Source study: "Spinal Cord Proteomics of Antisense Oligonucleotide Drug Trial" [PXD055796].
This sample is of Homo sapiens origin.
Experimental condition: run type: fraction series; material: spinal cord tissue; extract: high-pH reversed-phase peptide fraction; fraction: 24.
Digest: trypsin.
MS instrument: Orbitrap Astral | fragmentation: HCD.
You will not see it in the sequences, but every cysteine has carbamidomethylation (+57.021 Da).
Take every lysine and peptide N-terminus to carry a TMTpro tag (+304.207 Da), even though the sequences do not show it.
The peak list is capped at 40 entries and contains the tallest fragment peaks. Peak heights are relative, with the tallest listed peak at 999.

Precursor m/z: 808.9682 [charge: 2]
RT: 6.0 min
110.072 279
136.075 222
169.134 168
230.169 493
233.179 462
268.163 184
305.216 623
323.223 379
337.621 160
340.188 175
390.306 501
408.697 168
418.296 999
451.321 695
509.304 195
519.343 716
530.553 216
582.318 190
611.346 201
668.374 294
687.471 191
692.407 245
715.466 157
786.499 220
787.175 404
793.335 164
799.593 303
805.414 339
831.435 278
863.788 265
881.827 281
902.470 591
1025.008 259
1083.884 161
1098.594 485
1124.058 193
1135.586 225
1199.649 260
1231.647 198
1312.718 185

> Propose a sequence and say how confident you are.
- LTPVAYGCK [0.99]

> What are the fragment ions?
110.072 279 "?"
136.075 222 "Imm-Y"
169.134 168 "?"
230.169 493 "?"
233.179 462 "?"
268.163 184 "int PVA"
305.216 623 "whole tag"
323.223 379 "?"
337.621 160 "?"
340.188 175 "?"
390.306 501 "a1"
408.697 168 "?"
418.296 999 "b1"
451.321 695 "y1"
509.304 195 "?"
519.343 716 "b2"
530.553 216 "?"
582.318 190 "?"
611.346 201 "y2"
668.374 294 "y3"
687.471 191 "a4"
692.407 245 "?"
715.466 157 "b4"
786.499 220 "b5"
787.175 404 "?"
793.335 164 "?"
799.593 303 "?"
805.414 339 "?"
831.435 278 "y4"
863.788 265 "?"
881.827 281 "?"
902.470 591 "y5"
1025.008 259 "?"
1083.884 161 "?"
1098.594 485 "y7"
1124.058 193 "?"
1135.586 225 "?"
1199.649 260 "y8"
1231.647 198 "?"
1312.718 185 "?"